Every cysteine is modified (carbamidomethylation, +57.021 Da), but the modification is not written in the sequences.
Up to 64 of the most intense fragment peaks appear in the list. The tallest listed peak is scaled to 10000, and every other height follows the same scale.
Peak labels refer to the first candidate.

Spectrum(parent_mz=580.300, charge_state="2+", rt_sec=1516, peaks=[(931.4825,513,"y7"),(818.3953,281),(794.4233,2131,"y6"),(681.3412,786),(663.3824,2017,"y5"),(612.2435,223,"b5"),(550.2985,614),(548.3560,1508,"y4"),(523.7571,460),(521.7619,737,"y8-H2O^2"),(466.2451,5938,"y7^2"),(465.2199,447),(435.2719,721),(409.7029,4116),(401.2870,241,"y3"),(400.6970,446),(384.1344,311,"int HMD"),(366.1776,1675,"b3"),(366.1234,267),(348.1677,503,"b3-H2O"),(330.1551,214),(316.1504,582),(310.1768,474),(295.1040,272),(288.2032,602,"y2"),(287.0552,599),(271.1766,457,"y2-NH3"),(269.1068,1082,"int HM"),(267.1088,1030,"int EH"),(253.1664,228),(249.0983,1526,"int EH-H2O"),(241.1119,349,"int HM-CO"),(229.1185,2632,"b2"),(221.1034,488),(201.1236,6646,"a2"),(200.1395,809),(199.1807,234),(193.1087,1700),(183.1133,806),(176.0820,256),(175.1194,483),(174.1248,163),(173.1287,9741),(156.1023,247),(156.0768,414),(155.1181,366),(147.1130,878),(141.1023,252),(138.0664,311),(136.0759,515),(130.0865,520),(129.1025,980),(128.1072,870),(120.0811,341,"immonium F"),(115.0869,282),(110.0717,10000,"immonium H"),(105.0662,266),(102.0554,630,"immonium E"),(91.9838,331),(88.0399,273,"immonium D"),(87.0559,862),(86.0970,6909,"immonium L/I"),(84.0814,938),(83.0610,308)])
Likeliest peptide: VEHMDFIRI (very high, 99%)
Modified residues: none
Chemical formula: C52H82N14O14S
Monoisotopic mass: 1158.5856 Da
Backbone bonds with an ion: 6 of 8
Source protein: Large ribosomal subunit protein bL25 (rplY, A0ABD4QQH2)
Residues: 84-92
Species: Vibrio anguillarum
Observed mass: 1158.585 Da

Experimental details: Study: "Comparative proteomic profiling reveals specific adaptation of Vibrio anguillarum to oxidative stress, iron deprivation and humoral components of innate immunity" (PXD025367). The sample was prepared from Vibrio anguillarum. Digested with trypsin. MS2 spectra: HCD, acquired on Q Exactive.